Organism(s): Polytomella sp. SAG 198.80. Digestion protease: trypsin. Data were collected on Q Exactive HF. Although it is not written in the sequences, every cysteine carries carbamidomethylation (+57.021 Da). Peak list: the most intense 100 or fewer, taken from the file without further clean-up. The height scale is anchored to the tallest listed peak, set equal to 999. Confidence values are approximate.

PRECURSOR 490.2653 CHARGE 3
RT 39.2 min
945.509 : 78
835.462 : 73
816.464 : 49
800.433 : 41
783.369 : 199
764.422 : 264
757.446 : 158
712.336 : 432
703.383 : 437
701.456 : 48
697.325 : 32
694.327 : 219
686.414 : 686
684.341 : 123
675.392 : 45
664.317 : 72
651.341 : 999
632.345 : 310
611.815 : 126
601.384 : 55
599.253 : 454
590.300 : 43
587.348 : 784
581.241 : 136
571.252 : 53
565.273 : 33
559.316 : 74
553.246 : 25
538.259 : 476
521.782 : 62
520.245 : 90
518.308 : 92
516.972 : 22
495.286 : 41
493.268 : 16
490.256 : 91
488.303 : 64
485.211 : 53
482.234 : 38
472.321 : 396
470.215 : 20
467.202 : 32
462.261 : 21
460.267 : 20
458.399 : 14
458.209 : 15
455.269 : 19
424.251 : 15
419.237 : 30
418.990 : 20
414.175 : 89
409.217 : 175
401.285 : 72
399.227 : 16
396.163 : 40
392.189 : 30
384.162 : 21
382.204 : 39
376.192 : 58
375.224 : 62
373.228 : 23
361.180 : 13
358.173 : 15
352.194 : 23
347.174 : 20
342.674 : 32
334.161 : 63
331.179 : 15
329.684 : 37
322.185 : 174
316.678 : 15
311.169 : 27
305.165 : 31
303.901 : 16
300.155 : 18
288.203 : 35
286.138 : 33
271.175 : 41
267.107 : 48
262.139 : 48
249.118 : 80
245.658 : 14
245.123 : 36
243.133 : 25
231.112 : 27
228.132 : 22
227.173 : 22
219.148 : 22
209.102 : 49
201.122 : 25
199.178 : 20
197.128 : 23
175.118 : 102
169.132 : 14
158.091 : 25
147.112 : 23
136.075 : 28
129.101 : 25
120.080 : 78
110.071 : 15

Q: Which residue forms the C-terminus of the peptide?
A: R, arginine.

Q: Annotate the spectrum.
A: 110.071 -> imm(H); 120.080 -> imm(F); 158.091 -> y1-NH3; 175.118 -> y1; 199.178 -> internal-IL-CO; 227.173 -> internal-IL; 228.132 -> internal-NL; 267.107 -> b2; 271.175 -> y2-NH3; 286.138 -> internal-AVD; 288.203 -> y2; 300.155 -> internal-DAI; 392.189 -> b7 2+; 396.163 -> b3-H2O; 401.285 -> y3; 414.175 -> b3; 467.202 -> b4-H2O; 470.215 -> internal-HFAN; 472.321 -> y4; 485.211 -> b4; 581.241 -> b5-H2O; 587.348 -> y5; 599.253 -> b5; 684.341 -> a6; 686.414 -> y6; 694.327 -> b6-H2O; 712.336 -> b6; 757.446 -> y7; 783.369 -> b7

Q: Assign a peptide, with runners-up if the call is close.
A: EHFANLAVDAILR (confident, 99%)
Probably mixed in: AHLPVNALLEFSR [z=3] - 209.102 -> b2; 322.185 -> b3; 409.217 -> y3; 419.237 -> b4; 518.308 -> b5; 538.259 -> y4; 632.345 -> b6; 651.341 -> y5; 703.383 -> b7; 764.422 -> y6; 816.464 -> b8; 835.462 -> y7